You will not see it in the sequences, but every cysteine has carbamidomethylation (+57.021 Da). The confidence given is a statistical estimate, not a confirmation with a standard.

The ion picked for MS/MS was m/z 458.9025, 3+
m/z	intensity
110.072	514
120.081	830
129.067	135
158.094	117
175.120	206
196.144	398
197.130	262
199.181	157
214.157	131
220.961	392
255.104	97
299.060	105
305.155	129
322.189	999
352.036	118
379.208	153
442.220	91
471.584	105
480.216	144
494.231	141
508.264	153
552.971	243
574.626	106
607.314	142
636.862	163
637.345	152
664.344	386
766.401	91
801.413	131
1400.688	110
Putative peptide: QIFGQHGLGDFR - 0.99
Formula: C62H91N19O17
Calculated mass: 1373.6840 Da
Precursor error: +1.2 ppm
Intensity explained: 52%
Bonds covered: 6 of 11
Neutral mass: 1373.686 Da
What each peak is:
322.189	y2
120.081	F immonium
110.072	H immonium
664.344	y6
175.120	y1
607.314	y5
494.231	y4
214.157	a2
801.413	y7
158.094	y1-NH3

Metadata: Species in the dataset: Streptococcus pneumoniae TIGR4 and Streptococcus pneumoniae D39. The sample: strain: TIGR4; genotype: wild type; material: cell lysate; extract: size-exclusion fractions 4-5, >10 kDa, SDS-PAGE band. Protein digestion was performed with trypsin. The mass spectrometer used for acquisition was Q Exactive HF.